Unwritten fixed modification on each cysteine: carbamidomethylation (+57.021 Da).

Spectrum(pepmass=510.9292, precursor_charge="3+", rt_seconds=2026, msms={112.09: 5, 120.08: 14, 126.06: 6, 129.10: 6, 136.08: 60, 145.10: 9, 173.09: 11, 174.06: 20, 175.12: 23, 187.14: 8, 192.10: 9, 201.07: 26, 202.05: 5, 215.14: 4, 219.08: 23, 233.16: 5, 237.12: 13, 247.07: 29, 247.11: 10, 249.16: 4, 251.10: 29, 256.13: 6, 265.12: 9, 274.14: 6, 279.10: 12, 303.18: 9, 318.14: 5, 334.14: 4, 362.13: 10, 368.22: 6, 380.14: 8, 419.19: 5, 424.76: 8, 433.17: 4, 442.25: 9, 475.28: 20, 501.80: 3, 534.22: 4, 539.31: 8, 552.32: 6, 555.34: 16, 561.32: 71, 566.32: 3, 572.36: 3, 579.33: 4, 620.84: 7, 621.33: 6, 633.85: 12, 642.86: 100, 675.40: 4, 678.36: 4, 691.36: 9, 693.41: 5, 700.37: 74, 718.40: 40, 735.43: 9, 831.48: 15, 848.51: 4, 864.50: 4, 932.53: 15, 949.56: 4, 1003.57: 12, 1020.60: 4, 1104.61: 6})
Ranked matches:
  MDYTATIYLRQR, 0.99
Modifications: none; Monoisotopic mass: 1529.7660 Da; Precursor mass error: -0.2 ppm; Backbone bonds with an ion: 10 of 11
Peak labels:
y10++: 642.86
y11++: 700.37
y9++: 561.32
immonium Y: 136.08
y5-NH3: 718.40
int(DY-CO): 251.10
b2: 247.07
a2: 219.08
y1: 175.12
y7++: 475.28
y4-NH3: 555.34
y7-NH3: 932.53
y6-NH3: 831.48
int(YT-CO): 237.12
y10-H2O++: 633.85
int(DY): 279.10
y8-NH3: 1003.57
int(TA): 173.09
int(DYT-H2O): 362.13
int(YT-H2O): 247.11
y5: 735.43
y3-NH3: 442.25
y11-H2O++: 691.36
y2: 303.18
int(TA-CO): 145.10
int(YT): 265.12
y6++: 424.76
int(TI-CO): 187.14
int(DYT): 380.14
int(TAT): 274.14
int(TAT-H2O): 256.13
y9-NH3: 1104.61
y5++: 368.22
y9-H2O++: 552.32
immonium R-NH3: 112.09
y6: 848.51
y7: 949.56
int(TI): 215.14
y8: 1020.60
y4: 572.36
y8-H2O++: 501.80

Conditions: Conditions of this sample: run type: standard. Fragmentation method: HCD. Sample: chemically synthesised peptides.